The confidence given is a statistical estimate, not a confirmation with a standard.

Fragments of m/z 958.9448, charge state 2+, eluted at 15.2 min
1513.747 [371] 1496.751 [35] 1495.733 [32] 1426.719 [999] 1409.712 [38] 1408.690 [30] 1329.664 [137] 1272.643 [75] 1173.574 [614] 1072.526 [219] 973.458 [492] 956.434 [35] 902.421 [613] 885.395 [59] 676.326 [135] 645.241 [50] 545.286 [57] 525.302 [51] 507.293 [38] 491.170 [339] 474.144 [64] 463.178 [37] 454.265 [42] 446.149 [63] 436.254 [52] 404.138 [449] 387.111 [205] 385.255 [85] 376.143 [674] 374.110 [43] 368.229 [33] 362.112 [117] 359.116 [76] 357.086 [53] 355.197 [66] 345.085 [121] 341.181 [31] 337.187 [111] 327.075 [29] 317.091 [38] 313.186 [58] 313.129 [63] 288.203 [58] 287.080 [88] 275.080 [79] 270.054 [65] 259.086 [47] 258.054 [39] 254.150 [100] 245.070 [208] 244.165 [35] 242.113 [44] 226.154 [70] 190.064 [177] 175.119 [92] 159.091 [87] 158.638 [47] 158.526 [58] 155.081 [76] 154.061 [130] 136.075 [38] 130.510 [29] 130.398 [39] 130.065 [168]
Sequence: [Carbamidomethyl]-C[Carbamidomethyl]WSPGVTVAPEMC[Carbamidomethyl]PIR 70%
Annotated peaks: y1 (175.119), y2 (288.203), y3 (385.255), y4 (545.286), y5 (676.326), y7 (902.421), y8 (973.458), y9 (1072.526), y10 (1173.574), y11 (1272.643), y12 (1329.664), y13 (1426.719), y14 (1513.747), b2 (404.138), b3 (491.170), b5 (645.241), y3-NH3 (368.229), y7-NH3 (885.395), y8-NH3 (956.434), y14-H2O (1495.733), a1 (190.064), a2 (376.143), a3 (463.178), PG internal (155.081), SPG internal (242.113), PGV internal (254.150), SPGV internal (341.181), PGVT internal (355.197), PGVTV internal (454.265), PGVTVA internal (525.302), immonium W (159.091)

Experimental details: The biological source of the sample is Homo sapiens. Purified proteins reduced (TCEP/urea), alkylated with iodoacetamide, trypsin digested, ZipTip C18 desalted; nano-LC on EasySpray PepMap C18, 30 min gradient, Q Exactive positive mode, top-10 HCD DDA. Conditions of this sample: strain: HEK293T; material: recombinant protein purified from conditioned medium; genotype: wild type; protein: FBN1 N-terminal fragment. Digestion enzyme: trypsin. MS2 spectra: HCD, acquired on Q Exactive.